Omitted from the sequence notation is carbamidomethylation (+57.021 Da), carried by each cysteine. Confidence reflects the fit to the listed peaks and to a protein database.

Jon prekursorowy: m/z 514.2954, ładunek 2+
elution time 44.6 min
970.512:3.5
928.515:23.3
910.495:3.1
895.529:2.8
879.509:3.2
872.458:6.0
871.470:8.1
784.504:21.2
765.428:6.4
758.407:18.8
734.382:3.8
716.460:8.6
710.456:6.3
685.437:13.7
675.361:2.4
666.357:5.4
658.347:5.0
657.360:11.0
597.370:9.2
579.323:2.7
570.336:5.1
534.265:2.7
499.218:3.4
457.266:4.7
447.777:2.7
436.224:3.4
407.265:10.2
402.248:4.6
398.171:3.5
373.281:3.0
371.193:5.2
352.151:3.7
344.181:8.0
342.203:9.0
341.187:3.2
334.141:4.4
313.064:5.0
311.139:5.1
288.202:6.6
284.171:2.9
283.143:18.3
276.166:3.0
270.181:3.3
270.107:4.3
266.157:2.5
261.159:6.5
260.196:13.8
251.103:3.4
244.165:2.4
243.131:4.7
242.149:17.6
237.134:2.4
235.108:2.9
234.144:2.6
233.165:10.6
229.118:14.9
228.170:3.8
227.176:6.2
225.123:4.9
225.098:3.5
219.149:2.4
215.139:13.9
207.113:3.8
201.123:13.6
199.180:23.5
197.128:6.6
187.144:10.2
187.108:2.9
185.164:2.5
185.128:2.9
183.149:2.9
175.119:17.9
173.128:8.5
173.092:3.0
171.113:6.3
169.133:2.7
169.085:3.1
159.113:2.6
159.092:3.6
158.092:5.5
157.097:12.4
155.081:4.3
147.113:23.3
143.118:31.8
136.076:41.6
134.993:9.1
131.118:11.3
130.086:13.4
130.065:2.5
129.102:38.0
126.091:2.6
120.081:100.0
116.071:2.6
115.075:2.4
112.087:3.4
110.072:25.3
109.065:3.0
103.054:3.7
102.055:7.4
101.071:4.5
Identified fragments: 147.113 is y1, 260.196 is y2, 407.265 is y3, 657.360 is y5, 758.407 is y6, 928.515 is y8, 157.097 is b2, 270.181 is b3, 130.086 is y1-NH3, 371.193 is y6-NH3^2, 910.495 is y8-H2O, 129.102 is a2, 334.141 is TSY-H2O internal, 352.151 is TSY internal, 398.171 is SYF internal, 499.218 is TSYF internal, 120.081 is immonium F, 136.076 is immonium Y
Proposed peptide: VGLTSYFLK
Reliability: 99%
Monoisotopic mass: 1026.5750 Da
Neutral mass: 1026.576 Da
Residues the ladder does not order: S5-Y6
Likely also present: LLDLIVHSLYSHK, 3+, precursor 513.30. Ions: 227.176 is b2, 284.171 is y2, 342.203 is b3, 534.265 is y4, 734.382 is y6, 970.512 is y8

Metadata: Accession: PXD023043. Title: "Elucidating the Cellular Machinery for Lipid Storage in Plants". Origin (species): Nicotiana benthamiana. The sample: material: leaf GFP affinity capture eluate; extract: GFP-Trap pull-down, in-gel trypsin digest. The protease used was trypsin. Run on Q Exactive.